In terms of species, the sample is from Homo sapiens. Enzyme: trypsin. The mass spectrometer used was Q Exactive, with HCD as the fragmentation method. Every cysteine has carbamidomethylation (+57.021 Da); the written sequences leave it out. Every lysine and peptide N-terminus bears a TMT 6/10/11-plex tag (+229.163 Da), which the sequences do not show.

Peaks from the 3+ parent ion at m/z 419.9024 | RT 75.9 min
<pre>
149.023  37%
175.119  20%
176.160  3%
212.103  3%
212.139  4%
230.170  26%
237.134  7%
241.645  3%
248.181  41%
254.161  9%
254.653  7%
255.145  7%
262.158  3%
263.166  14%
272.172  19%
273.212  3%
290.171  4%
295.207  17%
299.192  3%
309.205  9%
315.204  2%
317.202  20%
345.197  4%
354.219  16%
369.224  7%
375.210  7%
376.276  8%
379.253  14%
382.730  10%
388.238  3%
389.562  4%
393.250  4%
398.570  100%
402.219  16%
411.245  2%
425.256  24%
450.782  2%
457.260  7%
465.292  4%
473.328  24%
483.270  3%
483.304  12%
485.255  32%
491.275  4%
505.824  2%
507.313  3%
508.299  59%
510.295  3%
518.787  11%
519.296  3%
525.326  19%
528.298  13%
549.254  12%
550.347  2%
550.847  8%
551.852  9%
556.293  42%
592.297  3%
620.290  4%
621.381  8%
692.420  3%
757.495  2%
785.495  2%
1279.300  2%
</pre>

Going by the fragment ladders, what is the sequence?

Precursor m/z = 419.9024, charge = 3+, neutral mass = 1256.685 Da.

The y-ion series, read from the C-terminus, with a start of 19.018 (water plus a proton):
y1 175.119: +156.101 = R
y2 272.172: +97.053 = P
y4 525.326: +253.154 = a gap, perhaps P + R
Subtracting the last y ion from MH+: 732.37 = an unassigned stretch

Start at 1.007 (a proton) and follow the b series from the N-terminus:
b1 345.197: +344.190 = D with the terminal +229.16
b2 402.219: +57.022 = G
b3 549.254: +147.035 = M(+15.99)
b4 620.290: +71.036 = A

Joining the ladders at b 620.290 and y 525.326: 113.08 = L/I

Putting the steps together: DGM(+15.99)AL[gap 253.154]PR. This is not a full sequence. L is written for L/I.

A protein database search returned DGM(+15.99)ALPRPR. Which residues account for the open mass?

253.154 Da is PR, whose residues add up to 253.154.
Peptide mass: 1256.686 Da (calculated).

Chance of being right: 99%
Fragment ions:
175.119	y1 +R
272.172	y2 +P
525.326	y4 +PR
263.166	y4++
457.260	y8++
345.197	b1 +D
402.219	b2 +G
549.254	b3 +M(+15.99)
620.290	b4 +A
254.161	y2-H2O
255.145	y2-NH3
411.245	y3-NH3
507.313	y4-H2O
508.299	y4-NH3
254.653	y4-NH3++
621.381	y5-NH3
692.420	y6-NH3
425.256	y8-CH4SO++
556.293	b4-CH4SO
485.255	b7-NH3++
317.202	a1
592.297	a4
398.570	precursor-CH4SO+++
230.170	whole tag